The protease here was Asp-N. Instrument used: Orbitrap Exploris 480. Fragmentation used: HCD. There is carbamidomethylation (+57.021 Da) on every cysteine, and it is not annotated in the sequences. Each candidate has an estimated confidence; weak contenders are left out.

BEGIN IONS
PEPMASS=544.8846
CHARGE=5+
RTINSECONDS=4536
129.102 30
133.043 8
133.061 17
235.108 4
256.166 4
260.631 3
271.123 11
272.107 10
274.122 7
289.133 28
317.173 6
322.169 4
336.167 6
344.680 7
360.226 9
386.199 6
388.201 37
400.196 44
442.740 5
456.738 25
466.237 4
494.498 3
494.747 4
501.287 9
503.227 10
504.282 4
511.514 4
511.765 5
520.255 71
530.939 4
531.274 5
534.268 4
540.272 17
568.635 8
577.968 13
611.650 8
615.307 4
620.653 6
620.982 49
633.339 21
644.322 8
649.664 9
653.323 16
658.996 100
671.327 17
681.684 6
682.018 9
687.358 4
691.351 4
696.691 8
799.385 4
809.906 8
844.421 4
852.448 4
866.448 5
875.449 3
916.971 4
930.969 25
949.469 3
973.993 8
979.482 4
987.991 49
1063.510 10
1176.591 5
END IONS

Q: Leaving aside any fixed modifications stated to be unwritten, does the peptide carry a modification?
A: No, nothing to report.

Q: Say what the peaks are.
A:
ion	m/z
y(1) +N	133.061
y(3) +KV	360.226
y(4) +C	520.255
y(4)++	260.631
y(5) +L	633.339
y(5)++	317.173
b(4)	534.268
b(5) +H	671.327
b(5)++	336.167
b(6) +Q	799.385
b(6)++	400.196
b(7)++ +L	456.738
b(13)++	809.906
b(13)+++	540.272
b(14)++ +L	866.448
b(14)+++	577.968
b(15)++ +E	930.969
b(15)+++	620.982
b(16)++ +N	987.991
b(16)+++	658.996
b(17)+++ +L	696.691
y(4)-NH3	503.227
b(5)-H2O	653.323
b(16)-NH3++	979.482
internal-LC	274.122
internal-CK	289.133
internal-CKV	388.201
internal-LCKV	501.287
imm(C(cam))	133.043

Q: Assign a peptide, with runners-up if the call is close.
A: DRVYHQLMGHRPQLENLLCKVN (99%)

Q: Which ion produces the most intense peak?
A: What appears at m/z 658.996 is b(16)+++, namely the first 16 residues (DRVYHQLMGHRPQLEN), charge 3+.